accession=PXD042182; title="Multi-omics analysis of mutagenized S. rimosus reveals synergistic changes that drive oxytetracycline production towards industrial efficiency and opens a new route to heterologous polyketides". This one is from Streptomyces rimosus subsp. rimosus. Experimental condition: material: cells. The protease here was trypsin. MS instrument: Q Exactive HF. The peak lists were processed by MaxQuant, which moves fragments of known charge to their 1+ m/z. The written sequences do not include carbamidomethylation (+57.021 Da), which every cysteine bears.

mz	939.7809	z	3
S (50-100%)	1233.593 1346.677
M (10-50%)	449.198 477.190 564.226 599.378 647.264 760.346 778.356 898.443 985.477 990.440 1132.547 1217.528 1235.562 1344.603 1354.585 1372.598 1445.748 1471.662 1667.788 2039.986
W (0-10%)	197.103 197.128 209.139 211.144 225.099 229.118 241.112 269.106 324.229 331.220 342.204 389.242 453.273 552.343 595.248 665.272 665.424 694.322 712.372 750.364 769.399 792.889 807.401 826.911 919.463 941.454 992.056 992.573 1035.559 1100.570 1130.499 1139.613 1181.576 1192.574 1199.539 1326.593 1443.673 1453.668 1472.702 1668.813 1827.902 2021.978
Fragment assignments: 712.372 [y5] | 898.443 [y7 +GE] | 985.477 [y8 +S] | 1132.547 [y9 +F] | 1233.593 [y10 +T] | 1346.677 [y11 +I] | 1445.748 [y12 +V] | 1827.902 [y16] | 2039.986 [y18 +PD] | 477.190 [b4] | 564.226 [b5 +S] | 665.272 [b6 +T] | 778.356 [b7 +L] | 990.440 [b9 +PD] | 1372.598 [b13] | 1471.662 [b14 +V] | 792.889 [b15++ +I] | 826.911 [y14-NH3++] | 2021.978 [y18-H2O] | 647.264 [b6-H2O] | 760.346 [b7-H2O] | 1130.499 [b11-H2O] | 1217.528 [b12-H2O] | 1354.585 [b13-H2O] | 1453.668 [b14-H2O] | 1667.788 [b16-H2O] | 449.198 [a4] | 750.364 [a7] | 1344.603 [a13] | 1443.673 [a14] | 197.103 [internal HS-CO] | 211.144 [internal LP] | 225.099 [internal HS] | 241.112 [internal MH-CO] | 269.106 [internal MH] | 595.248 [internal PDGTSH]
Peptide call: [Gln->pyro-Glu]-QPMHSTLPDGTSHVITFSGEIYNFR
Match confidence: firm, 99%
Theoretical neutral mass: 2816.3228 Da
Error: -0.7 ppm
Matched intensity: 80%
Cleavages seen: 12 of 24
Species: Streptomyces rimosus
Measured neutral mass: 2816.321 Da